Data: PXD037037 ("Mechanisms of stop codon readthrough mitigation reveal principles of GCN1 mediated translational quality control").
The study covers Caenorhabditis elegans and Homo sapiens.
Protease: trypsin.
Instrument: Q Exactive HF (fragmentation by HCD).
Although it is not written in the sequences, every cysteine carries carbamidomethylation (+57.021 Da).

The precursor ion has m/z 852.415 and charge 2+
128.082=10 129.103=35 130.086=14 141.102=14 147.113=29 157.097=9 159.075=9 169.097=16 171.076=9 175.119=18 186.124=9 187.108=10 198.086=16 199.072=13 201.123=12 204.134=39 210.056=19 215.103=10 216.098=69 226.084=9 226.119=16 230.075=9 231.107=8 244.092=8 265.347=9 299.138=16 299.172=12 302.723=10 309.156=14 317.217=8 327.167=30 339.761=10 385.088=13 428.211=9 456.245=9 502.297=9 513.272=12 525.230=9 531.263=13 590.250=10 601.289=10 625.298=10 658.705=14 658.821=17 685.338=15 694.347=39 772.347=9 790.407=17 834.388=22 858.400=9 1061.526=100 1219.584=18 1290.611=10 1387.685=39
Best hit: NTTPAGTPSSGGSSGGAIGK, almost certain
Share of listed intensity explained: 69% | Bond coverage: 10 of 19 | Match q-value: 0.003 | Protein: E3 ubiquitin-protein ligase hecd-1 (hecd-1, V6CLA2) | Position in protein: 1576-1595
Assignments:
y13 1061.526
b2 216.098
y17 2+ 694.347
y17 1387.685
y2 204.134
y1-H2O 129.103
int(TPAG) 327.167
y1 147.113
y15 1219.584
y10 790.407
int(PAG) 226.119
int(PA) 169.097
b2-H2O 198.086
b3-H2O 299.138
y17-H2O 2+ 685.338
y1-NH3 130.086
int(PA-CO) 141.102
b2-NH3 199.072
y13 2+ 531.263
int(GGAI) 299.172
b7-H2O 625.298
y2-NH3 187.108
y15-H2O 2+ 601.289
y16 1290.611
y2-H2O 186.124
y6 502.297
b6-NH3 525.230
int(GT) 159.075
y3 317.217